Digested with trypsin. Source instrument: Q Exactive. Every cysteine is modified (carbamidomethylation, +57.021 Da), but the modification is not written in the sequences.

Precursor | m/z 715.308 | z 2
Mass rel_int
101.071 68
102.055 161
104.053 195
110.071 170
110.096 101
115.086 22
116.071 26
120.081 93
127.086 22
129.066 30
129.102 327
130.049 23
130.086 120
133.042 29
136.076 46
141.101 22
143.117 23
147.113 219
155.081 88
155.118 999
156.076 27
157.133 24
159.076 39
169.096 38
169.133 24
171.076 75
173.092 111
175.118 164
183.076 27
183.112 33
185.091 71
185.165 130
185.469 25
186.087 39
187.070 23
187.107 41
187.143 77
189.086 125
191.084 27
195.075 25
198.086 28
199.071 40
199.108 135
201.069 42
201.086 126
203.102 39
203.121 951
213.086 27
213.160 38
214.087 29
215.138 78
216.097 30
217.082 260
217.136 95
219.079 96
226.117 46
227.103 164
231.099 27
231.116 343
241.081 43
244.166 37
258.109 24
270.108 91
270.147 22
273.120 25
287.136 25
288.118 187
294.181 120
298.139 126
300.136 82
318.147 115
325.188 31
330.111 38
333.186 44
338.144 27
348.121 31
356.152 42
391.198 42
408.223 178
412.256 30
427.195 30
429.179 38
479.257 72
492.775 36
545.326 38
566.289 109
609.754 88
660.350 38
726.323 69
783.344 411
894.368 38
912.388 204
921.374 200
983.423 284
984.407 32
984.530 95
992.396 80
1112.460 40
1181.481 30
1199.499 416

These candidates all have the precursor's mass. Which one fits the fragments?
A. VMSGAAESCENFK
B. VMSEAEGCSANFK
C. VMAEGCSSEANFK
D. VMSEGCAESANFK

Choice B, VMSEAEGCSANFK. Count the b and y ions that match: 8 for A, 13 for B, 6 for C and 10 for D.

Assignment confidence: firm
Matched peaks:
102.055 → Imm-E
104.053 → Imm-M
120.081 → Imm-F
129.102 → y1-H2O
130.086 → y1-NH3
133.042 → Imm-C(cam)
147.113 → y1
159.076 → int SA
173.092 → int EA-CO
183.076 → int EA-H2O
186.087 → int AN
187.070 → int EG
189.086 → int SE-CO
191.084 → int MS-CO
199.071 → int SE-H2O
201.069 → int MS-H2O
201.086 → int EA
203.121 → a2
217.082 → int SE
219.079 → int MS
231.116 → b2
258.109 → int AEG
270.108 → int SEA-H2O
273.120 → int SAN
288.118 → int SEA
294.181 → y2
300.136 → b3-H2O
318.147 → b3
330.111 → int MSE-H2O
348.121 → int MSE
391.198 → y3-NH3
408.223 → y3
429.179 → b4-H2O
479.257 → y4
566.289 → y5
726.323 → y6
783.344 → y7
894.368 → y8-H2O
912.388 → y8
983.423 → y9
1112.460 → y10
1181.481 → y11-H2O
1199.499 → y11